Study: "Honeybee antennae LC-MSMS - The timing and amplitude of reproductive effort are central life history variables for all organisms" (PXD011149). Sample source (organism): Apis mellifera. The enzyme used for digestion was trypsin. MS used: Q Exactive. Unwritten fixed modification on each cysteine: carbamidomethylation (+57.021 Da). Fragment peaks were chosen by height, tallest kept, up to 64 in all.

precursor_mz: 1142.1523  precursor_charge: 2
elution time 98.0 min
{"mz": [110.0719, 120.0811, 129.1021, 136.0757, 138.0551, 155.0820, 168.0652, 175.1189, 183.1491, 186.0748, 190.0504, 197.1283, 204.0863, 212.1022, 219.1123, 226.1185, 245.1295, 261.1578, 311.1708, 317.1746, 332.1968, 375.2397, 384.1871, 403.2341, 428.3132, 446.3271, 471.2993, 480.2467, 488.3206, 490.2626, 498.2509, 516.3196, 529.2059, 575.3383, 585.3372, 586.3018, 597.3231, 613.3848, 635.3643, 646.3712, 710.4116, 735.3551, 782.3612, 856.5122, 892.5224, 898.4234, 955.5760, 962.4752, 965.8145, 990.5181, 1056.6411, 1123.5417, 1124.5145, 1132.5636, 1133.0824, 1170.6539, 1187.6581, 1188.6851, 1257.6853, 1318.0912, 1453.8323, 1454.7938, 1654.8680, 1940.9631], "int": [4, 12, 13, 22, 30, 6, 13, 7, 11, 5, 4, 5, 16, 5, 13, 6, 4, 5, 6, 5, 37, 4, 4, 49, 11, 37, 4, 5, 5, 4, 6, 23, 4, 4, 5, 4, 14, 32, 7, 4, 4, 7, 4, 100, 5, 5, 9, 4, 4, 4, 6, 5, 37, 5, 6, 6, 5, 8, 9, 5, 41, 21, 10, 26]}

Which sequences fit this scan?
AFIAIISNPVNSTVPIASEVLK
Posterior probability: 99%

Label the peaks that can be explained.
856.5122 y8 | 403.2341 b4 | 1453.8323 y14 | 332.1968 b3 | 516.3196 b5 | 597.3231 PIASEV internal | 129.1021 y1-H2O | 219.1123 b2 | 120.0811 Imm-F | 1654.8680 y16 | 955.5760 y9 | 1257.6853 y12 | 1056.6411 y10 | 498.2509 PIASE internal | 311.1708 NPV internal | 488.3206 a5 | 261.1578 FI internal | 197.1283 PV internal | 212.1022 NP internal | 646.3712 y6 | 375.2397 a4 | 575.3383 y5

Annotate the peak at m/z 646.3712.
Identity of m/z 646.3712: y6 - the last 6 residues (ASEVLK), charge 1+.